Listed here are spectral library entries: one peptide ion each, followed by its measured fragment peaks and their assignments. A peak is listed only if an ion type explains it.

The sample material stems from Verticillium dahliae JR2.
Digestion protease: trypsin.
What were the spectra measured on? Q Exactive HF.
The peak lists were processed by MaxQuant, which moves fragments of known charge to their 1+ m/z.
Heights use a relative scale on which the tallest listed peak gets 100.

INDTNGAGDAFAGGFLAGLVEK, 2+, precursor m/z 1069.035
147.113 7 y1
228.135 11 b2
258.145 27 y2-H2O
276.155 8 y2
331.122 9 int. NDT
343.161 9 b3
375.224 11 y3
444.209 13 b4
545.328 47 y5
616.370 43 y6
729.446 23 y7
876.513 7 y8
990.557 83 y10
1061.598 60 y11
1208.668 53 y12
1279.704 44 y13
1394.710 27 y14
1451.750 100 y15
1522.774 8 y16
1579.806 46 y17
1693.840 10 y18
Estimated confidence: 99%

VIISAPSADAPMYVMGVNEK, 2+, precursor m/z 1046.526
185.092 3 int. PS
185.165 21 a2
213.160 30 b2
258.145 8 y2-H2O
326.245 6 b3
371.156 9 int. PSAD
390.198 7 y3
392.162 4 int. PMY
395.268 12 b4-H2O
413.279 4 b4
442.193 9 int. PSADA
466.303 7 b5-H2O
546.288 13 y5
677.328 21 y6
776.396 10 y7
804.880 6 y15^2+
939.463 7 y8
1167.553 49 y10
1238.589 27 y11
1353.616 15 y12
1424.645 8 y13
1511.675 5 y14
1591.736 4 y15-NH3
1608.737 100 y15
1679.761 8 y16
1766.816 10 y17
Estimated confidence: 98%